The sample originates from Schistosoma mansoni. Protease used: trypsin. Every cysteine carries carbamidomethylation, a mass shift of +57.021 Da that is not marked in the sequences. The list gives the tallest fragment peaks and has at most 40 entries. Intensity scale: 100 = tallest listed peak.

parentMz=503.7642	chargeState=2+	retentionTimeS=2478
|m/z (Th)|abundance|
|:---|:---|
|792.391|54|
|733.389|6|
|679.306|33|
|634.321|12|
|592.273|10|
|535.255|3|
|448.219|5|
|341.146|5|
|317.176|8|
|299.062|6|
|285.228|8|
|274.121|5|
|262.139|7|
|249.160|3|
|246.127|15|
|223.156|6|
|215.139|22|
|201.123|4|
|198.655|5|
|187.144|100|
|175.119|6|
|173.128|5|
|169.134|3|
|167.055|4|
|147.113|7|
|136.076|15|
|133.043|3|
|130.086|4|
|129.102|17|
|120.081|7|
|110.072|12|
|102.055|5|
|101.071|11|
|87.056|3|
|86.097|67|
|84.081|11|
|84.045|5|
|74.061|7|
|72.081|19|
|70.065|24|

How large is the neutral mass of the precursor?
Take the m/z, subtract 1.00728, multiply what remains by 2, and you get 1005.514 Da.

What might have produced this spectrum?
TIISGSWDK
Match confidence: confident
Competing matches: none found

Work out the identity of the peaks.
- 74.061: a1
- 84.081: imm K-NH3
- 86.097: imm L/I
- 129.102: y1-H2O
- 130.086: y1-NH3
- 147.113: y1
- 173.128: int(IS-CO)
- 187.144: a2
- 201.123: int(IS)
- 215.139: b2
- 262.139: y2
- 274.121: int(SW)
- 448.219: y3
- 535.255: y4
- 592.273: y5
- 679.306: y6
- 792.391: y7

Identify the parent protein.
Putative phospholipase A-2-activating protein (A0A3Q0KCV0), residues 117 to 125.

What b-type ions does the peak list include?
b2.

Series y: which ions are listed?
y1, y2, y3, y4, y5, y6 and y7.

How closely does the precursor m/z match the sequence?
Compared with the calculated m/z (503.7638), the error amounts to +0.7 ppm.